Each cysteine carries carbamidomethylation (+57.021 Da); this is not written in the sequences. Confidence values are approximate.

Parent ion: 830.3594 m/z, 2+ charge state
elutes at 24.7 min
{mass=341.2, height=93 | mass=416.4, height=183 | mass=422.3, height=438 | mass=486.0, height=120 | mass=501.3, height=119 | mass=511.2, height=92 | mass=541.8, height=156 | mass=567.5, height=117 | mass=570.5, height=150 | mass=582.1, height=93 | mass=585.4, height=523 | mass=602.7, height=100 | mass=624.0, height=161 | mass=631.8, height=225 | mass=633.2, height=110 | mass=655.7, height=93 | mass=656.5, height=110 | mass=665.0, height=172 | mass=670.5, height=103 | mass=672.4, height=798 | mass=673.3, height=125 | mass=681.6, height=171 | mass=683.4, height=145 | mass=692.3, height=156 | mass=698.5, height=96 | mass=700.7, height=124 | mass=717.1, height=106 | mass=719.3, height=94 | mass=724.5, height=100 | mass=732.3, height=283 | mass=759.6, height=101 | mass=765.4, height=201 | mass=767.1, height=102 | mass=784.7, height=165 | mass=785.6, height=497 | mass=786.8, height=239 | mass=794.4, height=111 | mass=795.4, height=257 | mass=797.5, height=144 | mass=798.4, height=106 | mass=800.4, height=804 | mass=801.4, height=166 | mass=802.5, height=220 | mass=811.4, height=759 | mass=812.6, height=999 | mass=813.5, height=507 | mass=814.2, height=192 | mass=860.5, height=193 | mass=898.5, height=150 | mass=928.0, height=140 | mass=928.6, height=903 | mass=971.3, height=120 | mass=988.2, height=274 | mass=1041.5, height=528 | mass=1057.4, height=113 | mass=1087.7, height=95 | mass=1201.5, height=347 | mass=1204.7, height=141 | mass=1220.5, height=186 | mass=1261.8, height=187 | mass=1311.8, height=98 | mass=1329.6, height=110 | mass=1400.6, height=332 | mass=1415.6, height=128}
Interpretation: VCAQCLQQSYCSR - confident
Chemical formula: C65H106N22O23S3 | Theoretical neutral mass: 1658.6963 Da | Explained intensity: 39% | Bond coverage: 9 of 12 | Order not fixed by the main ion series: V1-C2, C11-R13
Fragment matches: 422.3 = y3; 585.4 = y4; 672.4 = y5; 800.4 = y6; 928.6 = y7; 1041.5 = y8; 1201.5 = y9; 1329.6 = y10; 1400.6 = y11; 732.3 = b6; 860.5 = b7; 1057.4 = b9-H2O; 1220.5 = b10-H2O; 673.3 = y5 iso1; 801.4 = y6 iso1

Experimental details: Conditions of this sample: organism: Thraustochytrium sp; strain: ATCC 26185; material: cells; treatment: NaCl 0 g/L. The protein sample was treated with trypsin for digestion. Fragmentation by CID. Expect fragment mass errors of up to 0.5 m/z.